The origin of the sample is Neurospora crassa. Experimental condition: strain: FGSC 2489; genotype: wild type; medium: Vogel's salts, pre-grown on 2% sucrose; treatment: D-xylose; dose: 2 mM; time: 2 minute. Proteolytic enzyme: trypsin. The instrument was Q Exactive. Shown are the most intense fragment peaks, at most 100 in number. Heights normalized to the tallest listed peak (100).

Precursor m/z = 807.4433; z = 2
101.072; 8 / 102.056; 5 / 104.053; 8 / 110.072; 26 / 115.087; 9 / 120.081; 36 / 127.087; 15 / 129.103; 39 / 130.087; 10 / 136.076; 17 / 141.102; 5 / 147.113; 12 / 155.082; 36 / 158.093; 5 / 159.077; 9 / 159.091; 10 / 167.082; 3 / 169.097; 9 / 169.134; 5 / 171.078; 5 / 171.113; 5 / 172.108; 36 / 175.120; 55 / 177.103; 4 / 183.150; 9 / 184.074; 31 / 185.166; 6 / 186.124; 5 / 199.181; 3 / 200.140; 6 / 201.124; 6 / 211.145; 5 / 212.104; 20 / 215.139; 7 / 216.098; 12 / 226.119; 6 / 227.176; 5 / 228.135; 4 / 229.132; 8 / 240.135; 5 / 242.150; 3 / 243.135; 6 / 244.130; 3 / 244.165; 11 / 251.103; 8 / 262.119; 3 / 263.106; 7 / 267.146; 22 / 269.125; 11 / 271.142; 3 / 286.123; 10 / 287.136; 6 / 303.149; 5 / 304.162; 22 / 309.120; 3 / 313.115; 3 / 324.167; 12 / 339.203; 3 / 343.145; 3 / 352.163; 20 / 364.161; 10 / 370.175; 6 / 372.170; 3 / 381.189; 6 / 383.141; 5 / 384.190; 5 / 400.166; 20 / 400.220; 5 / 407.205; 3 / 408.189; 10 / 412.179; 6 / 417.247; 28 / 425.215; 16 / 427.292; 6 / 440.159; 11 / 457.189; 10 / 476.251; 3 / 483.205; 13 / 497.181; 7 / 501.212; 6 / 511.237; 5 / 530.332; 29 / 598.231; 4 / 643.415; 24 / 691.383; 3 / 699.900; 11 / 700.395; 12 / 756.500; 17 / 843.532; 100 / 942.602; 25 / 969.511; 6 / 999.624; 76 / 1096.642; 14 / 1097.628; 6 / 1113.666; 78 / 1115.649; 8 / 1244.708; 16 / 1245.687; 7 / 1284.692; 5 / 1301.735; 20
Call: TGGPGMNGVSLLLIER (90%)
Theoretical neutral mass: 1612.8607 Da | Mass error: +7.0 ppm | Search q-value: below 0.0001 | Source protein: Acyl-CoA dehydrogenase (acd-1, Q7S582) | Protein positions: 323-338 | Protein's organism: Neurospora crassa | Measured neutral mass: 1612.872 Da | Order not fixed by the main ion series: T1-G2
Marked peaks: 102.056 immonium E | 104.053 immonium M | 127.087 internal-GP-CO | 155.082 internal-GP | 158.093 y1-NH3+ | 159.077 b2+ | 175.120 y1+ | 199.181 internal-LL-CO | 201.124 internal-SL | 212.104 internal-GGP | 215.139 internal-IE-CO | 216.098 b3+ | 226.119 internal-GVS-H2O | 227.176 internal-LL | 243.135 internal-IE | 244.130 internal-GVS | 269.125 internal-GGPG | 271.142 internal-NGV | 286.123 internal-PGM | 287.136 y2-NH3+ | 304.162 y2+ | 343.145 internal-GPGM | 352.163 b5-H2O+ | 370.175 b5+ | 400.166 internal-PGMN | 400.220 y3-NH3+ | 417.247 y3+ | 427.292 internal-SLLL | 457.189 internal-PGMNG | 483.205 b6-H2O+ | 501.212 b6+ | 530.332 y4+ | 598.231 b7-NH3+ | 643.415 y5+ | 691.383 y13-NH3++ | 699.900 y13++ | 756.500 y6+ | 843.532 y7+ | 942.602 y8+ | 999.624 y9+ | 1096.642 y10-NH3+ | 1113.666 y10+ | 1244.708 y11+ | 1284.692 y12-NH3+ | 1301.735 y12+